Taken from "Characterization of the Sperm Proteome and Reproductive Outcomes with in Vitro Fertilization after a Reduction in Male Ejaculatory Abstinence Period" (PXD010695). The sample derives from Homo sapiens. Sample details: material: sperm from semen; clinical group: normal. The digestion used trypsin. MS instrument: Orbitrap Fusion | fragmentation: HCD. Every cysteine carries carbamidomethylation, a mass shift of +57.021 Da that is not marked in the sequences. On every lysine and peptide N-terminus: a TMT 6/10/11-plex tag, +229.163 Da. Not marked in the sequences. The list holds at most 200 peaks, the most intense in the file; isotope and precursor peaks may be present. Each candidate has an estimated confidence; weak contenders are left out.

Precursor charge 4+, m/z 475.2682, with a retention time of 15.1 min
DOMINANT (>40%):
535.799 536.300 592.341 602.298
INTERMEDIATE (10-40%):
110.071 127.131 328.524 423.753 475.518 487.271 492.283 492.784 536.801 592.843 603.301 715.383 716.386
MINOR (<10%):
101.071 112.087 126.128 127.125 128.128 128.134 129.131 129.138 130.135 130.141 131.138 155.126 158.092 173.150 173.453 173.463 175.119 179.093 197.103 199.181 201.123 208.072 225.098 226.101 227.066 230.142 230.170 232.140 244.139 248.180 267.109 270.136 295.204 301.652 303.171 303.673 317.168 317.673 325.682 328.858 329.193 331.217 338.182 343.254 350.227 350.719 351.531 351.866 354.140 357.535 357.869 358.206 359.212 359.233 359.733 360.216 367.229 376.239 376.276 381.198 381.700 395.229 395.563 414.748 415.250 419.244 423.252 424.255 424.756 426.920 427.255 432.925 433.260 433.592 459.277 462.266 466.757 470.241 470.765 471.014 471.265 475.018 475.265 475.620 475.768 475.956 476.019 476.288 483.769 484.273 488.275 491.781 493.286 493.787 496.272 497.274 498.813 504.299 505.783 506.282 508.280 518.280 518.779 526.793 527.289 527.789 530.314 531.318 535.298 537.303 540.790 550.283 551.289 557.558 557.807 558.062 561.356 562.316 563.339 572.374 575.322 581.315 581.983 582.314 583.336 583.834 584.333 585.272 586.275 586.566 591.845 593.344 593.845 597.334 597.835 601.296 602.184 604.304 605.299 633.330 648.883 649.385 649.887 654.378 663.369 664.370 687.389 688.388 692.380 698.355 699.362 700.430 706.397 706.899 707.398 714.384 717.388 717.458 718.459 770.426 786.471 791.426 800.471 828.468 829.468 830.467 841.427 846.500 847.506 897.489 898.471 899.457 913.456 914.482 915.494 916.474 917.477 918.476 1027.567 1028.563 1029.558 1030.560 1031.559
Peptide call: EQDLLSHEQKGR [very strong]
Mods: only the fixed ones
Error: +0.7 ppm
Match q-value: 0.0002
From protein: Semenogelin-1 (SEMG1, P04279)
Marked peaks: 101.071 is imm(Q), 110.071 is imm(H), 112.087 is imm(R-NH3), 126.128 is reporter, 127.125 is reporter, 127.131 is reporter, 128.128 is reporter, 128.134 is reporter, 129.131 is reporter, 129.138 is reporter, 130.135 is reporter, 130.141 is reporter, 131.138 is reporter, 158.092 is y1-NH3, 175.119 is y1, 197.103 is internal SH-CO, 201.123 is internal LS, 225.098 is internal SH, 226.101 is internal SH M+1, 230.170 is whole tag, 232.140 is y2, 267.109 is internal HE, 295.204 is y3++, 328.524 is y6+++, 328.858 is y6+++ M+1, 329.193 is y6+++ M+2, 331.217 is a1, 338.182 is internal LSH, 350.719 is y4-NH3++, 354.140 is internal SHE, 357.535 is y7+++, 357.869 is y7+++ M+1, 358.206 is y7+++ M+2, 359.212 is b1, 359.233 is y4++, 359.733 is y4++ M+1, 360.216 is b1 M+1, 395.229 is y8+++, 395.563 is y8+++ M+1, 414.748 is y5-H2O++, 415.250 is y5-H2O++ M+1, 423.753 is y5++, 424.255 is y5++ M+1, 424.756 is y5++ M+2, 432.925 is y9+++, 459.277 is a2, 470.241 is b2-NH3, 470.765 is prec-H2O++++, 471.014 is prec-NH3++++, 471.265 is y10+++, 475.265 is prec++++, 475.518 is prec++++ M+1, 475.768 is prec++++ M+2, 476.019 is prec++++ M+3, 483.769 is y6-NH3++, 484.273 is y6-NH3++ M+1, 487.271 is b2, 488.275 is b2 M+1, 492.283 is y6++, 492.784 is y6++ M+1, 493.286 is y6++ M+2, 493.787 is y6++ M+3, 526.793 is y7-H2O++, 527.289 is y7-NH3++, 527.789 is y7-NH3++ M+1, 535.799 is y7++, 536.300 is y7++ M+1, 536.801 is y7++ M+2, 537.303 is y7++ M+3, 572.374 is y3-NH3, 575.322 is b11+++, 583.336 is y8-H2O++, 583.834 is y8-NH3++, 584.333 is y8-NH3++ M+1, 585.272 is b3-NH3, 586.275 is b3-NH3 M+1, 592.341 is y8++, 592.843 is y8++ M+1, 593.344 is y8++ M+2, 593.845 is y8++ M+3, 602.298 is b3, 603.301 is b3 M+1, 604.304 is b3 M+2, 648.883 is y9++, 649.385 is y9++ M+1, 649.887 is y9++ M+2, 687.389 is a4, 688.388 is a4 M+1, 698.355 is b4-NH3, 699.362 is b4-NH3 M+1, 700.430 is y4-NH3, 706.397 is y10++, 706.899 is y10++ M+1, 707.398 is y10++ M+2, 715.383 is b4, 716.386 is b4 M+1, 717.388 is b4 M+2, 717.458 is y4, 718.459 is y4 M+1, 770.426 is y11++, 800.471 is a5, 828.468 is b5, 829.468 is b5 M+1, 830.467 is b5 M+2, 846.500 is y5, 847.506 is y5 M+1, 897.489 is b6-H2O, 898.471 is b6-NH3, 915.494 is b6